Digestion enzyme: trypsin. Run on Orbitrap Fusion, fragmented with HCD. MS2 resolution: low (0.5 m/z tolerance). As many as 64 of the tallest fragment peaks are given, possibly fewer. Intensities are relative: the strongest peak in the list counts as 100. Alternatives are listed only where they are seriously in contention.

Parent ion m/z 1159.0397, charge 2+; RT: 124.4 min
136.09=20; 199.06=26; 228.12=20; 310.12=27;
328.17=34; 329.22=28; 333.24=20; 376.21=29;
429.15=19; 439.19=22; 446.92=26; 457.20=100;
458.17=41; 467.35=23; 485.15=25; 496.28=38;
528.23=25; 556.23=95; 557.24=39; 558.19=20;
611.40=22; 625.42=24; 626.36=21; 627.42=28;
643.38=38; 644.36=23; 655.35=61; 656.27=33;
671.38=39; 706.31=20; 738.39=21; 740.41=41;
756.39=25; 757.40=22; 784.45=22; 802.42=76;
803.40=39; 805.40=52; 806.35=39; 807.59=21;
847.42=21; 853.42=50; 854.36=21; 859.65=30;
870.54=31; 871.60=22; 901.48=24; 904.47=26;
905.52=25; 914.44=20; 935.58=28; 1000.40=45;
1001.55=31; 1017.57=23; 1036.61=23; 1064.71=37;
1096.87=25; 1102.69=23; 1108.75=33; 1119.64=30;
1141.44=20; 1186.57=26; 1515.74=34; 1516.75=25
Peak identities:
- y(3)-18, 328.17
- b(4), 496.28
- b(5), 625.42
- b(11)^2, 643.38
- b(6), 740.41
- y(7)-18, 784.45
- y(7), 802.42
- y(7) iso1, 803.40
- b(7), 853.42
- b(7) iso1, 854.36
- y(8), 901.48
- b(8), 1000.40
- b(8) iso1, 1001.55
- y(19)^2, 1102.69
- b(10), 1186.57
- b(13), 1515.74
- b(13) iso1, 1516.75
Call: LHNMEDLFGEVMVPTEEVVE
Confidence: 99%
Modifications: none
Elemental formula: C101H157N23O35S2
Monoisotopic mass: 2316.0654 Da
Precursor mass error: -0.2 ppm
Intensity explained: 29%
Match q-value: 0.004
Neutral mass: 2316.065 Da
Cleavage: one end was not made by the enzyme
Residues the ladder does not order: H2-M4, G9-E10, P14-E20